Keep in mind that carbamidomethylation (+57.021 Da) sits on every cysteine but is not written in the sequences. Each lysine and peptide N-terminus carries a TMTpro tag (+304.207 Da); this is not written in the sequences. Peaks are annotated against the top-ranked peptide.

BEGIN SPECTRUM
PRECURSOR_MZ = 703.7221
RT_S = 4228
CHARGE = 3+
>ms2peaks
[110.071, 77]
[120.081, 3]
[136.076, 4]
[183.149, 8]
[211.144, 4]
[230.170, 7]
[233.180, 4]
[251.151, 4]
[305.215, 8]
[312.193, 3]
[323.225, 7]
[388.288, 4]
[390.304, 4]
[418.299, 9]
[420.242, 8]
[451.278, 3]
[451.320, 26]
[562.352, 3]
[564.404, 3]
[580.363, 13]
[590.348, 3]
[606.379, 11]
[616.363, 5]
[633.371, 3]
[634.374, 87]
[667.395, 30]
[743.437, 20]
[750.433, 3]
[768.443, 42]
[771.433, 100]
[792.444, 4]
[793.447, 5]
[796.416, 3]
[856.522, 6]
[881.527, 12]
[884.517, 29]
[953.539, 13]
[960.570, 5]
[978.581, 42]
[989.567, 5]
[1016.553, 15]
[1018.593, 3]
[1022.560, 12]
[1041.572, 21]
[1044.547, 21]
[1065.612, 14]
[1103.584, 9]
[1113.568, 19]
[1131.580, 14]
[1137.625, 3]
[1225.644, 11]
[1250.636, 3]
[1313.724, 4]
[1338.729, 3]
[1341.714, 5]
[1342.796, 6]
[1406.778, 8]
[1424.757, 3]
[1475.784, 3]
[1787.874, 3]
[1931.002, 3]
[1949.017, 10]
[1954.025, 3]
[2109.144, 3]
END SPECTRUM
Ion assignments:
- 451.320: y1 +K
- 580.363: y2 +E
- 667.395: y3 +S
- 768.443: y4 +T
- 881.527: y5 +L
- 978.581: y6 +P
- 1065.612: y7 +S
- 1225.644: y8 +C
- 1338.729: y9 +L
- 1475.784: y10 +H
- 420.242: b1 +D
- 634.374: b3 +TL
- 771.433: b4 +H
- 884.517: b5 +L
- 1044.547: b6 +C
- 1131.580: b7 +S
- 1341.714: b9 +PL
- 562.352: y2-H2O
- 750.433: y4-H2O
- 960.570: y6-H2O
- 616.363: b3-H2O
- 1113.568: b7-H2O
- 1424.757: b10-H2O
- 606.379: a3
- 743.437: a4
- 856.522: a5
- 1016.553: a6
- 1103.584: a7
- 1313.724: a9
- 2109.144: precursor
- 183.149: int PL-CO
- 211.144: int PL
- 251.151: int LH
- 312.193: int PLT
- 110.071: Imm-H
- 305.215: whole tag
Top candidate: DTLHLCSPLTSEK (0.99)
PTMs: only the fixed ones
Molecular formula: C79[13C]14H155N19[15N]4O29S
Theoretical neutral mass: 2108.1433 Da
Bond coverage: 11 of 12
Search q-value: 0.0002
From protein: Lysosomal Pro-X carboxypeptidase (Prcp, D4AA31)
Protein's organism: Rattus norvegicus
Neutral mass: 2108.144 Da
Order taken from the database: T2-L3

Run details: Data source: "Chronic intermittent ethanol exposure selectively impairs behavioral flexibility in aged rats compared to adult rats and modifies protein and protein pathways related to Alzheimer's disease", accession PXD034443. Sample: Rattus norvegicus. Experimental condition: material: hippocampus; time: young adult (8 weeks old at start); tmt mix: ethanol gavage and water gavage rats; fraction: 3. Protease used: trypsin. Spectra from Q Exactive HF.